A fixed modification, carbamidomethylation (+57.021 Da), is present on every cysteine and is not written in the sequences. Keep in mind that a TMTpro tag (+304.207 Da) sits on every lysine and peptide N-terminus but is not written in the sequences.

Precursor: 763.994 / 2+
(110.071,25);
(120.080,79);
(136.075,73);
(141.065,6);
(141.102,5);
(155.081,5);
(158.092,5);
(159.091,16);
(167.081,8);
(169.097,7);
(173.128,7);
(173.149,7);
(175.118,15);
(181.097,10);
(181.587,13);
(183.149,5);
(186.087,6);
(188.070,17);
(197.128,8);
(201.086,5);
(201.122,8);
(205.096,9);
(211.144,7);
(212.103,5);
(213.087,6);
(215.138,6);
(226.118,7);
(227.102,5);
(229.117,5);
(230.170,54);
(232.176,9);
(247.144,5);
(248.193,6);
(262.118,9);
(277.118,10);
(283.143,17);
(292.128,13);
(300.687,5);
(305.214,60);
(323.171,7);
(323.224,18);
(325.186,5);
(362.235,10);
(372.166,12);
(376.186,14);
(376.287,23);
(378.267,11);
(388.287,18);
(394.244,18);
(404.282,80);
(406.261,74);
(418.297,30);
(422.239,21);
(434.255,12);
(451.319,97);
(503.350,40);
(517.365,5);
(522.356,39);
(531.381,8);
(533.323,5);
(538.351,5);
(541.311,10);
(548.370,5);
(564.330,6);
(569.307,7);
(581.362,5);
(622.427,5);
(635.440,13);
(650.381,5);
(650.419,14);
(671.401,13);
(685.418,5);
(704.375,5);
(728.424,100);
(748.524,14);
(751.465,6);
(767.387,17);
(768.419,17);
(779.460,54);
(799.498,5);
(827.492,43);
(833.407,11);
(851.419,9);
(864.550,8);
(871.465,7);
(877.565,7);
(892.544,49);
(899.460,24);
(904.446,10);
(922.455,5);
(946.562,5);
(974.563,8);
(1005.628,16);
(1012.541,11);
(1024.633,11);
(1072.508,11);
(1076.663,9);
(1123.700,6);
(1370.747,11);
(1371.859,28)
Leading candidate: VVFELIAK
Assignment confidence: 0.99
Modified residues: only the fixed ones
Bonds covered: 7 of 7
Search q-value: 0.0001
Protein match: DnaJ homolog subfamily C member 21 (Dnajc21, E9Q8D0)
Neutral mass: 1525.973 Da
Residues whose order the peaks leave open: none
Fragment annotation: {"451.32": "y1", "522.36": "y2", "635.44": "y3", "748.52": "y4", "877.57": "y5", "1024.63": "y6", "1123.70": "y7", "404.28": "b1", "503.35": "b2", "650.42": "b3", "779.46": "b4", "892.54": "b5", "1005.63": "b6", "1076.66": "b7", "376.29": "a1", "622.43": "a3", "751.47": "a4", "864.55": "a5", "376.19": "int. VFE", "120.08": "imm. F", "305.21": "intact tag"}

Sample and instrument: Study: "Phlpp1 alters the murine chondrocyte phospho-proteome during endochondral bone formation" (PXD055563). The sample under study is from Mus musculus. The sample: material: chondrocytes; extract: total protein (unenriched); fraction: 10. The proteins underwent trypsin digestion. Instrument for these spectra: Orbitrap Fusion Lumos.